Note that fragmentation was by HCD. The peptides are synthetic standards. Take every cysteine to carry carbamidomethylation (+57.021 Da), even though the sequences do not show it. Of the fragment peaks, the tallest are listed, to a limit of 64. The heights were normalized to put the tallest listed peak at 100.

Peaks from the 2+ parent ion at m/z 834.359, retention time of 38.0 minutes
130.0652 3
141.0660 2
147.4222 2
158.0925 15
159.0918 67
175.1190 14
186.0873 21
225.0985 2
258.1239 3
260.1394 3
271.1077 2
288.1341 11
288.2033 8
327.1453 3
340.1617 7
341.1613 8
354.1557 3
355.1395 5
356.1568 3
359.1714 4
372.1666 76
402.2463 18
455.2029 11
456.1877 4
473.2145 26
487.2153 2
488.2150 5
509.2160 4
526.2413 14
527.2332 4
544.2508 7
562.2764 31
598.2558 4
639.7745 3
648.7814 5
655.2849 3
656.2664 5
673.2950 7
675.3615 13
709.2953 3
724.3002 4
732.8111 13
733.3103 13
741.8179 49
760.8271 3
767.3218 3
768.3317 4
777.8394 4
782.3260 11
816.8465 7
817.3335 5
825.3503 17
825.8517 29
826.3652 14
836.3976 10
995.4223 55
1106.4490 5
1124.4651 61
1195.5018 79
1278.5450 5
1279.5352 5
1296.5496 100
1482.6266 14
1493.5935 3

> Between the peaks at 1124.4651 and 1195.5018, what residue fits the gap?
Subtraction gives 71.0367, which matches the residue mass of alanine (A) (71.0371).

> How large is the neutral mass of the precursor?
First m/z − 1.00728, then × 2: 1666.703 Da.

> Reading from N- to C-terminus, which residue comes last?
That is arginine (R).

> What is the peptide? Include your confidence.
NAWTAECCLCNLR
Probability: 0.99

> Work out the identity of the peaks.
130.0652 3 ?
141.0660 2 ?
147.4222 2 ?
158.0925 15 a2
159.0918 67 imm. W
175.1190 14 y1
186.0873 21 b2
225.0985 2 ?
258.1239 3 int AW
260.1394 3 int WT-CO
271.1077 2 ?
288.1341 11 int WT
288.2033 8 y2
327.1453 3 ?
340.1617 7 ?
341.1613 8 int AWT-H2O
354.1557 3 b3-H2O
355.1395 5 b3-NH3
356.1568 3 ?
359.1714 4 int AWT
372.1666 76 b3
402.2463 18 y3
455.2029 11 b4-H2O
456.1877 4 b4-NH3
473.2145 26 b4
487.2153 2 ?
488.2150 5 int WTAE
509.2160 4 ?
526.2413 14 b5-H2O
527.2332 4 ?
544.2508 7 b5
562.2764 31 y4
598.2558 4 y9^2
639.7745 3 y10-H2O^2
648.7814 5 y10^2
655.2849 3 b6-H2O
656.2664 5 b6-NH3
673.2950 7 b6
675.3615 13 y5
709.2953 3 ?
724.3002 4 ?
732.8111 13 y11-H2O^2
733.3103 13 y11-NH3^2
741.8179 49 y11^2
760.8271 3 ?
767.3218 3 ?
768.3317 4 y12-H2O^2
777.8394 4 ?
782.3260 11 ?
816.8465 7 ?
817.3335 5 ?
825.3503 17 precursor-H2O^2
825.8517 29 precursor-NH3^2
826.3652 14 ?
836.3976 10 ?
995.4223 55 y7
1106.4490 5 b9
1124.4651 61 y8
1195.5018 79 y9
1278.5450 5 y10-H2O
1279.5352 5 ?
1296.5496 100 y10
1482.6266 14 y11
1493.5935 3 b12